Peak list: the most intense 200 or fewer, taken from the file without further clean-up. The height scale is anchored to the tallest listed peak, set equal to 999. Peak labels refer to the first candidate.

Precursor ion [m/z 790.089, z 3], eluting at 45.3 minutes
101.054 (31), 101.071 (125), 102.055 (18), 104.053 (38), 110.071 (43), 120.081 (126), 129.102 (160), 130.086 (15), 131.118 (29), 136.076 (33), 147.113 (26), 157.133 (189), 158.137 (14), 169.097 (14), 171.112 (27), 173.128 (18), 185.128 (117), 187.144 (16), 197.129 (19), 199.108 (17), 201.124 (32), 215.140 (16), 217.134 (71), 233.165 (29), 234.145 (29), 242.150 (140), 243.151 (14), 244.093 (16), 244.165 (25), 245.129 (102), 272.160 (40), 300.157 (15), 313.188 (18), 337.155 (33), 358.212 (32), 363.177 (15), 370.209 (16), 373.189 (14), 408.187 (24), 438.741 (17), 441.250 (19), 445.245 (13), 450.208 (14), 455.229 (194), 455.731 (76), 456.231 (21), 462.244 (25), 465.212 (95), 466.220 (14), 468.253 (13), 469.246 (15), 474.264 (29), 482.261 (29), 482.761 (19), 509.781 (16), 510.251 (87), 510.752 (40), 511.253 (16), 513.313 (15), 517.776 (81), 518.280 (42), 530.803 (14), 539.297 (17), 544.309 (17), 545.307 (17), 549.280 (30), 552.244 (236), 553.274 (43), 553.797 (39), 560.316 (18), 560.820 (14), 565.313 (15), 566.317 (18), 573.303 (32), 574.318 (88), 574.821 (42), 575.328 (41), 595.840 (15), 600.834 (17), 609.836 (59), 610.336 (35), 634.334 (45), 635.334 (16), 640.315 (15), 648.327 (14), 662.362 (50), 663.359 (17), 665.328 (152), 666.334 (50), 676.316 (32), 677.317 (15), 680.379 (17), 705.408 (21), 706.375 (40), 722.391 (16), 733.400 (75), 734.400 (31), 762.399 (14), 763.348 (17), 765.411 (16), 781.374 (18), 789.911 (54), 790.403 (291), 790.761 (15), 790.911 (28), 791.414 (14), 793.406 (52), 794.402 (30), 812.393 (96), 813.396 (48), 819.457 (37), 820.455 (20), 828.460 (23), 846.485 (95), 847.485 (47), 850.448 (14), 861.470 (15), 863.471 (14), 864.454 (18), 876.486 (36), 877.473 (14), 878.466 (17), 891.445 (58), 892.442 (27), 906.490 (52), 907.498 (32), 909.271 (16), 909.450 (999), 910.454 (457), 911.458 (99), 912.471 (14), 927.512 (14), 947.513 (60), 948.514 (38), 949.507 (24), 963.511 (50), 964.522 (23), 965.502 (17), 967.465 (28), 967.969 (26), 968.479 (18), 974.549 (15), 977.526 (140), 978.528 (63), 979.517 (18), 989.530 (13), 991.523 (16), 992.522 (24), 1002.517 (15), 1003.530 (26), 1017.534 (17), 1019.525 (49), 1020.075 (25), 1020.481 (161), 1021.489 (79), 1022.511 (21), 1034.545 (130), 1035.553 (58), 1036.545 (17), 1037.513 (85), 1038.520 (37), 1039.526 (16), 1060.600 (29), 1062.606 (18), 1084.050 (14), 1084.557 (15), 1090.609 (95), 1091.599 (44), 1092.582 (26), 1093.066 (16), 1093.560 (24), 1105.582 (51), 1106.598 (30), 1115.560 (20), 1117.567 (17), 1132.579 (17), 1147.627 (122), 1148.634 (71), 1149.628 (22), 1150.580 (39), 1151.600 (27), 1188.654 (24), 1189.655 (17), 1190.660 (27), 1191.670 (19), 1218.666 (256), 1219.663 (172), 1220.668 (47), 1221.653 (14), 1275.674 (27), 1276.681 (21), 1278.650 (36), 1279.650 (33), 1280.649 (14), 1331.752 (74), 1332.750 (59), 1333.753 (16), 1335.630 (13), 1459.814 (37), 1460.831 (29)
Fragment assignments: imm(Q) 101.071, imm(M) 104.053, imm(H) 110.071, imm(F) 120.081, y1-H2O 129.102, y1-NH3 130.086, y1 147.113, a2 157.133, a2 isotope 158.137, int(PA) 169.097, int(LG) 171.112, int(IS-CO) 173.128, b2 185.128, int(IS) 201.124, int(PF-CO) 217.134, y2 234.145, int(LQ) 242.150, int(LQ) isotope 243.151, a3 244.165, int(PF) 245.129, b3 272.160, int(ALQ) 313.188, y3 337.155, int(PFI) 358.212, int(PAGH) 363.177, int(GALQ) 370.209, int(QPF) 373.189, y4 408.187, int(PFIS) 445.245, y9++ 455.229, y9++ isotope 455.731, y9++ 2nd isotope 456.231, int(PAGHV) 462.244, y5 465.212, y5 isotope 466.220, y10-H2O++ 510.251, y10-H2O++ isotope 510.752, y10-H2O++ 2nd isotope 511.253, y6 552.244, b12-H2O++ 565.313, int(PFISGA) 573.303, b12++ 574.318, b12++ isotope 574.821, int(PAGHVL) 575.328, b13-H2O++ 600.834, b13++ 609.836, b13++ isotope 610.336, b7 634.334, b7 isotope 635.334, y7 665.328, y7 isotope 666.334, a8 705.408, b8 733.400, b8 isotope 734.400, y8 812.393, y8 isotope 813.396, b9 846.485, b9 isotope 847.485, y9-H2O 891.445, y9-H2O isotope 892.442, y9 909.450, y9 isotope 910.454, y9 2nd isotope 911.458, b10 977.526, b10 isotope 978.528, y20-H2O++ 991.523, y10-NH3 1020.481, y10-NH3 isotope 1021.489, y10 1037.513, y10 isotope 1038.520, y10 2nd isotope 1039.526, a11 1062.606, y22-NH3++ 1084.050, y22-NH3++ isotope 1084.557, b11 1090.609, y11-H2O 1132.579, b12 1147.627, b12 isotope 1148.634, b12 2nd isotope 1149.628, b13 1218.666, b13 isotope 1219.663, b13 2nd isotope 1220.668, y13 1278.650, y13 isotope 1279.650, y13 2nd isotope 1280.649, b14 1331.752, b14 isotope 1332.750, b14 2nd isotope 1333.753, b15 1459.814
Likeliest peptide: AISPAGHVLMLGALQPFISGACSK (confidence 99%)
Mods: none
Chemical formula: C106H174N28O29S2
Calculated monoisotopic mass: 2367.2443 Da
Backbone bonds with an ion: 19 of 23
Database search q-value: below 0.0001
Source protein: Vitamin B12-dependent ribonucleotide reductase (Amuc_1970, B2UNR7)
Location: 862-885
Protein's organism: Akkermansia muciniphila
Measured neutral mass: 2367.245 Da
Residues whose order the peaks leave open: A1-I2, P4-H7

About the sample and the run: Species of origin: Akkermansia muciniphila ATCC BAA-835. Cell pellets lysed by sonication in Tris buffer, proteins reduced, alkylated and trypsin digested; peptides analysed by nanoLC-MS/MS on an nLC1000 with an Orbitrap Exploris 480. Peptides were produced with trypsin as the protease. Precursors were fragmented using HCD; instrument: Orbitrap Exploris 480.